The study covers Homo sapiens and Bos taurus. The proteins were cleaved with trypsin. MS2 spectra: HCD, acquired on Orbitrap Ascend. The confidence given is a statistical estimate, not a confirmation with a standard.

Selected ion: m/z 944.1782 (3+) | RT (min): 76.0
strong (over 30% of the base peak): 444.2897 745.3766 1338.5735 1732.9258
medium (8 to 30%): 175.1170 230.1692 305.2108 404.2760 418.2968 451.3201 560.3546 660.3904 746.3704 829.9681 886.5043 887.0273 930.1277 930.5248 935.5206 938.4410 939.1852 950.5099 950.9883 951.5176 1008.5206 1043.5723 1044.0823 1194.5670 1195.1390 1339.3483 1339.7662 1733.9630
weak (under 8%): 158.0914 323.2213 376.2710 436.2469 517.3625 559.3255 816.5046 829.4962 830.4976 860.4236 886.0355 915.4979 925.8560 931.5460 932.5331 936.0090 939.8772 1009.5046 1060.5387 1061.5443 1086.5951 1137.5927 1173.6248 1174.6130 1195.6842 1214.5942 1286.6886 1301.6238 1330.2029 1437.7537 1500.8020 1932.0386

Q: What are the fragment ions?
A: 444.2897 y4+; 745.3766 y7+; 175.1170 y1+; 305.2108 cleaved tag; 404.2760 b1+; 1043.5723 b17++; 950.5099 y18++; 1061.5443 y10+ iso1; 931.5460 b6+; 1173.6248 y11+; 517.3625 b2+; 1286.6886 y12+; 886.0355 b14++; 158.0914 y1-NH3+; 860.4236 y8+; 1060.5387 y10+; 816.5046 b5+; 559.3255 y5+

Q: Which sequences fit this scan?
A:
1. (tmtpro)-VILGEDREATGVLLSIDGEDGIVR (near certain, 99%)

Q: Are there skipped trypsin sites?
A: The enzyme failed to cut after R7, giving a count of 1.

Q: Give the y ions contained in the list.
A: y1, y4, y5, y7, y8, y10, y11, y12 and y18.